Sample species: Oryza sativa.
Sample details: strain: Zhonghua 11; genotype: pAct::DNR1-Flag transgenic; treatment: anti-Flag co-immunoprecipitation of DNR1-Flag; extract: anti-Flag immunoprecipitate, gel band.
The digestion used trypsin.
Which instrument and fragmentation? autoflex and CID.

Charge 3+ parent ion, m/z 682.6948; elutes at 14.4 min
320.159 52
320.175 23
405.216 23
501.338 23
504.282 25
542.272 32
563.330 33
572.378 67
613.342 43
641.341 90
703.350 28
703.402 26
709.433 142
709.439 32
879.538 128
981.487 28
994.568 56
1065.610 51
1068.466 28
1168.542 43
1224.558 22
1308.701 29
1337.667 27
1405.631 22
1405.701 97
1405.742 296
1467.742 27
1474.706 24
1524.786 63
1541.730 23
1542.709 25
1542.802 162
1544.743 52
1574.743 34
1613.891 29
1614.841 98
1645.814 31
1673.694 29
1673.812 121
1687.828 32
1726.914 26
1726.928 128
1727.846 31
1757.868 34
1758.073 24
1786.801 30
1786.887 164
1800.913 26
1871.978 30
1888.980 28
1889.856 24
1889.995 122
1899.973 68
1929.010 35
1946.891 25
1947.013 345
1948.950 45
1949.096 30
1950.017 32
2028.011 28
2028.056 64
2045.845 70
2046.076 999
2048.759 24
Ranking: {"VGYIAHPNEADGLHAQLLK": "99%"}
Modified residues: none
Error: -3.3 ppm
Cleavages seen: 16 of 18
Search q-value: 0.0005
Observed mass: 2045.063 Da
Residues whose order the peaks leave open: I4-A5, N8-E9
Interpreted peaks: y4 = 501.34, y5 = 572.38, y6 = 709.43, y8 = 879.54, y9 = 994.57, y10 = 1065.61, y12 = 1308.70, y13 = 1405.74, y14 = 1542.80, y16 = 1726.93, y17 = 1890.00, y18 = 1947.01, b3 = 320.16, b5 = 504.28, b6 = 641.34, b9 = 981.49, b12 = 1224.56, b13 = 1337.67, b14 = 1474.71, b16 = 1673.81, b17 = 1786.89, b18 = 1899.97, y14-H2O = 1524.79, y17-H2O = 1871.98, y18-H2O = 1929.01, a6 = 613.34, a16 = 1645.81, precursor = 2046.08, GYIA internal = 405.22